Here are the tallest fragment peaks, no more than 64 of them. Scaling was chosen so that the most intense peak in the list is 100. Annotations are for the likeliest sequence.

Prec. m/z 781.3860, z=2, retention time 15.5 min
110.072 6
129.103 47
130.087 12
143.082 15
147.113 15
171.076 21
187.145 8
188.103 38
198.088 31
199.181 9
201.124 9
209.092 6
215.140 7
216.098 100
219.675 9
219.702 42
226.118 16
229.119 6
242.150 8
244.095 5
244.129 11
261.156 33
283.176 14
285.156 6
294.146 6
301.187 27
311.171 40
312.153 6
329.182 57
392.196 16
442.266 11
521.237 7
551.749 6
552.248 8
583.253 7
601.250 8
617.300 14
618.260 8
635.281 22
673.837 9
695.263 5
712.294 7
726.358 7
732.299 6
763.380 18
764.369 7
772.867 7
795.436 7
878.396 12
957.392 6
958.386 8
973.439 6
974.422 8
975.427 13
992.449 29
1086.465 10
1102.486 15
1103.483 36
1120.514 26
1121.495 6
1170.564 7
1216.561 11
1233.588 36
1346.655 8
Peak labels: 147.113 (y(1)); 261.156 (y(2)); 392.196 (y(3)); 521.237 (y(4)); 635.281 (y(5)); 763.380 (y(6)); 878.396 (y(7)); 992.449 (y(8)); 1120.514 (y(9)); 1233.588 (y(10)); 617.300 (y(10)^2); 673.837 (y(11)^2); 216.098 (b(2)); 329.182 (b(3)); 442.266 (b(4)); 1170.564 (b(10)); 129.103 (y(1)-H2O); 130.087 (y(1)-NH3); 244.129 (y(2)-NH3); 618.260 (y(5)-NH3); 975.427 (y(8)-NH3); 1102.486 (y(9)-H2O); 1103.483 (y(9)-NH3); 551.749 (y(9)-H2O^2); 552.248 (y(9)-NH3^2); 1216.561 (y(10)-NH3); 198.088 (b(2)-H2O); 311.171 (b(3)-H2O); 312.153 (b(3)-NH3); 188.103 (a(2)); 301.187 (a(3)); 772.867 (prec-NH3^2); 187.145 (TL-CO internal); 215.140 (TL internal); 242.150 (LQ internal); 244.095 (NE internal)
Peptide matches:
#1 NTLLQNDKNEMNK [99%]
PTMs: none | Formula: C63H108N20O24S | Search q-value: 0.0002 | Protein match: Putative cell division cycle ATPase (PF07_0047, P46468) | Neutral mass: 1560.757 Da | Stretches of unproven order: N1-T2

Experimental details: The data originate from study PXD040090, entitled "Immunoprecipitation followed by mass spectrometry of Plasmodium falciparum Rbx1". The sample comes from Plasmodium falciparum 3D7. The sample: genotype: episomal PfRbx1-myc expression; treatment: Myc-Trap immunoprecipitation; extract: anti-Myc immunoprecipitate eluate. Proteolysis was carried out with trypsin. Instrument: Q Exactive HF; fragmentation: HCD.